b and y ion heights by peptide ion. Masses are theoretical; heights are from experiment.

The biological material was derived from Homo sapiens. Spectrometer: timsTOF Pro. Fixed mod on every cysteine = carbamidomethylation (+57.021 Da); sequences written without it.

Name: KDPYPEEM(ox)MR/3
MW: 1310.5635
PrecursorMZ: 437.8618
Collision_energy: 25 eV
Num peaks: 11
244.129 73 b2
306.159 30 y2
341.182 45 b3
356.144 67 y5 2+
404.670 81 y6 2+
453.195 89 y3
504.245 100 b4
582.237 58 y4
601.298 43 b5
711.280 20 y5
730.341 51 b6

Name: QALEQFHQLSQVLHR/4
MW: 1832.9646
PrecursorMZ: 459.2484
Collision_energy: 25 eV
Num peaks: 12
312.178 49 y2
425.262 93 y3
524.330 70 y4
559.315 100 y9 2+
652.389 69 y5
717.357 87 b6
739.421 40 y6
761.400 58 y12 2+
852.505 24 y7
854.416 37 b7
980.564 70 y8
1117.623 34 y9

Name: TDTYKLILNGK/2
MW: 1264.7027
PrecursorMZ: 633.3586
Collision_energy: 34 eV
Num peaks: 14
204.134 63 y2
318.130 63 b3
318.177 44 y3
431.261 73 y4
481.193 68 b4
544.345 88 y5
609.288 43 b5
657.429 97 y6
722.372 100 b6
785.524 60 y7
835.456 43 b7
948.540 6 b8
948.588 26 y8
1049.635 37 y9

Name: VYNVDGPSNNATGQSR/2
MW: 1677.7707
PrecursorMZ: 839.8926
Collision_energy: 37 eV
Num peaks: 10
377.182 100 b3
447.231 57 y4
548.279 36 y5
591.277 78 b5
648.299 57 b6
733.359 36 y7
832.384 81 b8
1031.486 60 y10
1088.508 62 y11
1203.535 34 y12

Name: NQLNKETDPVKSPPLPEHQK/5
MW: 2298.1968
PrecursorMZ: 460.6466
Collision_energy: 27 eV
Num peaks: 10
243.109 39 b2
319.666 69 y5 2+
356.193 35 b3
412.230 85 y3
541.273 100 y4
630.359 61 y11 2+
638.326 56 y5
736.399 42 y13 2+
751.410 45 y6
848.462 45 y7

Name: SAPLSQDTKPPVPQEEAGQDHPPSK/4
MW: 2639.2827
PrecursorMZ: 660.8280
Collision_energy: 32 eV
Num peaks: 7
369.213 82 b4
428.250 78 y4
468.730 100 y9 2+
565.309 31 y5
680.336 60 y6
808.389 78 y15 2+
936.453 100 y9

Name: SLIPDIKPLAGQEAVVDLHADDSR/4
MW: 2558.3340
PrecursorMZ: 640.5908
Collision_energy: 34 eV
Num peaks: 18
262.151 44 y2
407.196 55 y7 2+
411.260 34 b4
514.244 66 y9 2+
563.242 100 y5
617.364 65 b12 2+
700.301 25 y6
717.404 57 b14 2+
727.847 50 y13 2+
756.358 33 y14 2+
767.466 34 b7
791.876 77 y15 2+
813.385 24 y7
896.945 62 y17 2+
928.412 82 y8
1027.480 42 y9
1126.549 23 y10
1326.628 39 y12

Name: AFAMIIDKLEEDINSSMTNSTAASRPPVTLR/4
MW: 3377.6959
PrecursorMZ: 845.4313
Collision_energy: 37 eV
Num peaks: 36
219.113 59 b2
290.150 100 b3
421.190 40 b4
463.283 22 y8 2+
498.801 3 y9 2+
534.274 45 b5
628.359 32 y12 2+
631.328 45 b11 2+
647.359 25 b6
682.425 18 y6
685.381 62 y13 2+
688.842 37 b12 2+
735.905 87 y14 2+
762.385 18 b7
801.425 62 y15 2+
802.405 41 b14 2+
844.941 45 y16 2+
845.921 25 b15 2+
888.457 96 y17 2+
889.438 51 b16 2+
890.480 18 b8
945.479 98 y18 2+
1002.021 42 y19 2+
1003.565 23 b9
1059.534 25 y20 2+
1067.632 18 y10
1124.055 34 y21 2+
1132.607 20 b10
1188.577 41 y22 2+
1227.580 42 b23 2+
1245.119 19 y23 2+
1261.650 8 b11
1366.680 28 y25 2+
1376.677 17 b12
1423.222 12 y26 2+
1489.761 12 b13

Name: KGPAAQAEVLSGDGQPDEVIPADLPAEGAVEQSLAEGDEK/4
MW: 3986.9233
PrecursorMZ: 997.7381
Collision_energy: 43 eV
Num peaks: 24
391.182 69 y3
425.251 47 b5
448.204 100 y4
483.274 54 b10 2+
488.733 19 y9 2+
526.790 23 b11 2+
577.246 85 y5
602.788 38 y11 2+
612.815 50 b13 2+
624.346 61 b7
648.284 53 y6
705.355 84 b15 2+
753.389 63 b8
761.368 60 y7
815.384 72 y16 2+
848.400 47 y8
852.457 79 b9
875.916 88 b18 2+
965.541 23 b10
976.458 28 y9
1013.484 30 y20 2+
1052.573 63 b11
1105.501 37 y10
1281.643 20 b14

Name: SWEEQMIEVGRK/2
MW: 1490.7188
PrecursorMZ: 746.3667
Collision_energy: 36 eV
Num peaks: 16
274.119 55 b2
303.214 88 y2
360.235 41 y3
403.161 64 b3
459.304 52 y4
532.204 77 b4
588.346 33 y5
660.262 97 b5
701.430 49 y6
791.303 78 b6
832.471 100 y7
904.387 12 b7
960.530 76 y8
1033.430 28 b8
1089.572 11 y9
1218.615 51 y10

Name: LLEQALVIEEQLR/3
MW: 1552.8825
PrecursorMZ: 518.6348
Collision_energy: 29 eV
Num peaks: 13
227.175 64 b2
356.218 51 b3
416.262 56 y3
484.277 28 b4
545.304 100 y4
555.314 39 b5
668.398 88 b6
674.347 49 y5
767.466 86 b7
787.431 55 y6
880.550 6 b8
886.499 45 y7
999.583 57 y8